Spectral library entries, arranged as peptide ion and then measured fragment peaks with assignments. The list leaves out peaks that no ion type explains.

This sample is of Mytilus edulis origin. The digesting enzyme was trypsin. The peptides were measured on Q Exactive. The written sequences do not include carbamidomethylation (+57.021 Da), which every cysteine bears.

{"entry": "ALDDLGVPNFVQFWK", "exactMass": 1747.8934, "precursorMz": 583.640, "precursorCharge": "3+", "mz_array": [129.102, 130.085, 147.112, 157.096, 157.133, 159.091, 171.112, 184.108, 185.128, 197.127, 201.123, 212.102, 228.133, 229.118, 231.060, 234.122, 262.117, 270.180, 286.139, 300.154, 306.159, 316.163, 333.191, 334.154, 344.143, 359.171, 361.185, 375.202, 401.165, 415.181, 419.221, 458.237, 462.209, 480.258, 522.264, 533.278, 557.288, 567.272, 585.288, 586.294, 590.305, 591.291, 608.316, 684.352, 707.383, 733.368, 854.453, 951.473, 968.497, 1048.518, 1065.550], "intensity_array": [33, 11, 34, 7, 89, 41, 8, 17, 34, 8, 32, 91, 26, 27, 11, 11, 9, 6, 42, 8, 10, 9, 77, 8, 39, 64, 9, 37, 63, 28, 5, 22, 7, 60, 6, 34, 5, 11, 23, 24, 31, 61, 57, 9, 71, 26, 71, 23, 78, 23, 100], "annotation": ["y1-18", "y1-17", "y1", "int GV", "a2", "W immonium", "int LG", "int PN-28", "b2", "int VP", "int LD-28", "int PN", "int VQ", "int LD", "int DD", "int NF-28", "int NF", "int LGV", "int DLG", "b3", "int FW-28", "y2-17", "y2", "int FW", "int LDD", "int PNF", "int NFV", "int FVQ", "int DDLG", "b4", "y6-17^2", "int VPNF", "int QFW", "y3", "y13^3", "y8^2", "a6", "b6-18", "b6", "int PNFVQ", "y4-18", "y4-17", "y4", "b7", "y5", "int PNFVQF", "y6", "y7-17", "y7", "y8-17", "y8"]}
Confidence: near certain

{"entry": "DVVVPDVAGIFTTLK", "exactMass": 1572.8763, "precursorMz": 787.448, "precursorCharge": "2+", "mz_array": [120.081, 130.086, 147.113, 171.149, 185.092, 187.108, 197.128, 199.144, 213.087, 215.103, 242.151, 249.123, 260.198, 286.176, 312.155, 314.171, 361.246, 383.191, 389.217, 411.225, 413.240, 440.214, 462.292, 553.300, 581.330, 609.361, 722.450, 779.468, 850.505, 949.573, 1047.577, 1064.598, 1143.642, 1161.653, 1260.722], "intensity_array": [5, 1, 4, 5, 5, 50, 1, 3, 18, 100, 1, 2, 1, 2, 13, 73, 4, 4, 1, 3, 5, 8, 7, 9, 6, 18, 4, 14, 17, 12, 9, 8, 4, 73, 6], "annotation": ["F immonium", "y1-17", "y1", "int VV-28", "int PD-28", "a2", "int VP", "int VV", "int PD", "b2", "int AGI", "int FT", "y2", "a3", "int VPD", "b3", "y3", "int PDVA", "int AGIF", "int VVPD", "b4", "int PDVAG", "y4", "int PDVAGI", "y11^2", "y5", "y6", "y7", "y8", "y9", "y10-17", "y10", "y11-18", "y11", "y12"]}
Confidence: near certain

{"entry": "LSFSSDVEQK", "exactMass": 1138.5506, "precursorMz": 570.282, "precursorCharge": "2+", "mz_array": [84.045, 84.081, 86.096, 88.039, 101.071, 101.108, 102.055, 120.080, 129.102, 130.086, 147.113, 173.128, 183.112, 201.123, 207.112, 229.118, 235.107, 240.095, 257.159, 258.108, 258.143, 272.085, 275.171, 290.096, 302.135, 330.180, 386.202, 389.163, 404.214, 503.282, 618.303, 637.275, 705.338, 774.351, 792.370, 939.441, 1026.468], "intensity_array": [17, 31, 100, 5, 7, 2, 5, 84, 41, 10, 17, 26, 3, 22, 17, 5, 8, 2, 9, 3, 15, 2, 13, 5, 2, 3, 14, 2, 6, 11, 7, 2, 17, 2, 33, 20, 19], "annotation": ["E-18 immonium", "K-17 immonium", "L/I immonium", "D immonium", "Q immonium", "K immonium", "E immonium", "F immonium", "y1-18", "y1-17", "y1", "a2", "b2-18", "b2", "int SF-28", "int VE", "int SF", "int EQ-18", "y2-18", "int EQ", "y2-17", "int SSD-18", "y2", "int SSD", "int SDV", "b3-18", "y3-18", "int SSDV", "y3", "y4", "y5", "b6", "y6", "y7-18", "y7", "y8", "y9"]}
Confidence: near certain

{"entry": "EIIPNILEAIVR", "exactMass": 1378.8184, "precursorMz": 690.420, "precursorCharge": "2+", "mz_array": [102.055, 175.119, 183.148, 184.107, 211.143, 212.102, 215.138, 225.123, 243.133, 274.186, 325.186, 438.269, 458.307, 512.807, 587.349, 638.346, 700.432, 813.516, 927.557, 1007.586, 1024.611, 1137.703], "intensity_array": [3, 12, 7, 7, 2, 33, 73, 7, 49, 3, 20, 2, 12, 13, 22, 4, 31, 15, 18, 2, 100, 9], "annotation": ["a1", "y1", "int IP-28", "int PN-28", "int IP", "int PN", "a2", "b2-18", "b2", "y2", "int IPN", "int IIPN", "y4", "y9^2", "y5", "int PNILEA", "y6", "y7", "y8", "y9-17", "y9", "y10"]}
Confidence: near certain

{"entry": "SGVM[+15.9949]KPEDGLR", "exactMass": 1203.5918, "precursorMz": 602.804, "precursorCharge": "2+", "mz_array": [84.045, 84.081, 86.096, 102.055, 175.119, 244.128, 345.223, 391.166, 570.805, 686.344, 814.439, 897.478], "intensity_array": [31, 79, 42, 23, 25, 34, 34, 7, 38, 100, 13, 12], "annotation": ["E-18 immonium", "K-17 immonium", "L/I immonium", "E immonium", "y1", "b3", "y3", "b4", "precursor-64^2", "y6", "y7", "y8-64"]}
Confidence: near certain

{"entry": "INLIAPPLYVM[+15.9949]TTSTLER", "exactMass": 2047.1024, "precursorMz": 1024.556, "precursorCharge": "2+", "mz_array": [175.118, 200.138, 211.107, 228.134, 266.149, 308.196, 341.218, 412.255, 471.257, 706.372, 730.394, 762.393, 762.892, 989.518, 1053.532, 1152.583, 1153.580, 1216.593, 1362.718, 1426.719, 1459.785, 1460.779, 1523.789, 1524.780, 1530.816, 1594.806, 1595.821], "intensity_array": [6, 4, 5, 62, 4, 5, 60, 24, 4, 4, 17, 31, 40, 7, 6, 6, 7, 7, 20, 8, 84, 100, 52, 66, 22, 16, 23], "annotation": ["y1", "a2", "b2-17", "b2", "int APP", "int PPL", "b3", "int NLIA", "int PPLY", "y6", "y13-64^2", "y13^2", "y13^2 iso1", "y9-64", "y9", "y10-64", "y10-64 iso1", "y10", "y12-64", "y12", "y13-64", "y13-64 iso1", "y13", "y13 iso1", "b14", "y14", "y14 iso1"]}
Confidence: near certain